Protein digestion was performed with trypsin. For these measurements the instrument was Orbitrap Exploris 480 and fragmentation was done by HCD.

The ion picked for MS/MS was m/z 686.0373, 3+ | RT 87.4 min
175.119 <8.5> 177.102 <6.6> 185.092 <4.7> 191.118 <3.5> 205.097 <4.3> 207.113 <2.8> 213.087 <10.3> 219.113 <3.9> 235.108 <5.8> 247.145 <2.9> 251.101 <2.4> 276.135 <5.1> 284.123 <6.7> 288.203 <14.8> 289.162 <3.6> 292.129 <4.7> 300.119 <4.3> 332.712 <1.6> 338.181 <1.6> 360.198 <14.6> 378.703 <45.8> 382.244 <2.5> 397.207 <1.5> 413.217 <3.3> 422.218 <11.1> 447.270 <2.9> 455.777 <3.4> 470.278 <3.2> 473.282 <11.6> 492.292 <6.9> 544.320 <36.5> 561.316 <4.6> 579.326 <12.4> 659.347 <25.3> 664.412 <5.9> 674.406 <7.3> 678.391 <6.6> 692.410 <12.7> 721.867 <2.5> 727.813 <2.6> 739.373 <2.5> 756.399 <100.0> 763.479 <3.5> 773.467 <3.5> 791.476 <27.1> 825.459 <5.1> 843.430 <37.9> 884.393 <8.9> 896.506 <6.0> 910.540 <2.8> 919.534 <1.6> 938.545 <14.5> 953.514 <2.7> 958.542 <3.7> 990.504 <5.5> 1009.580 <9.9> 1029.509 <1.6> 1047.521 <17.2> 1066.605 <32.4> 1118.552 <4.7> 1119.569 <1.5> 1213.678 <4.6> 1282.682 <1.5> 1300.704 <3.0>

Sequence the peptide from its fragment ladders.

The precursor at m/z 686.0373, charge 3+, has a neutral mass of 2055.090 Da.

y series | from C-terminus | start H2O + H+ (19.018):
y1 175.119: +156.101 = R
y2 289.162: +114.043 = N
y3 360.198: +71.036 = A
y4 473.282: +113.084 = L/I
y5 544.320: +71.038 = A
y6 659.347: +115.027 = D
y7 756.399: +97.052 = P
y8 843.430: +87.031 = S
y9 990.504: +147.074 = F
y10 1047.521: +57.017 = G
y11 1118.552: +71.031 = A
Delta mass, final y ion to intact peptide (MH+): 937.55 = a stretch of undetermined residues

Series: b; read from: N-terminus; start: a proton (1.007):
b 492.292: +491.285 = a stretch of undetermined residues
b 579.326: +87.034 = S
b 692.410: +113.084 = L/I
b 791.476: +99.066 = V
b 938.545: +147.069 = F
b 1009.580: +71.035 = A
b 1066.605: +57.025 = G
b 1213.678: +147.073 = F
b 1300.704: +87.026 = S

Combined: <491.285>SLVFAGFSPDALANR. These steps give only the mass of each gap. Read L as L or I.

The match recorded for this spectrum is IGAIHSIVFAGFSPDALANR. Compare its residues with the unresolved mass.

491.285: IGAIH, 491.286 by calculation
Whole peptide: calculated 2055.090 Da, measured 2055.090.

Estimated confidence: firm, 99%
Annotation: y1 (175.119); int(GF-CO) (177.102); int(SP) (185.092); int(FA-CO) (191.118); int(GF) (205.097); int(FS-CO) (207.113); int(PD) (213.087); int(FA) (219.113); int(FS) (235.108); int(VF) (247.145); int(FAG) (276.135); int(PDA) (284.123); y2 (289.162); int(GFS) (292.129); int(SPD) (300.119); int(IHS) (338.181); y3 (360.198); y7²⁺ (378.703); int(PDAL) (397.207); y8-H2O²⁺ (413.217); y8²⁺ (422.218); y4 (473.282); b5 (492.292); y5 (544.320); b6-H2O (561.316); b6 (579.326); y6 (659.347); a7 (664.412); b7 (692.410); y7-NH3 (739.373); y7 (756.399); a8 (763.479); b8-H2O (773.467); b8 (791.476); y8 (843.430); b9 (938.545); y9 (990.504); b10 (1009.580); y10-H2O (1029.509); y10 (1047.521); b11 (1066.605); y11 (1118.552); b12 (1213.678); b13-H2O (1282.682); b13 (1300.704)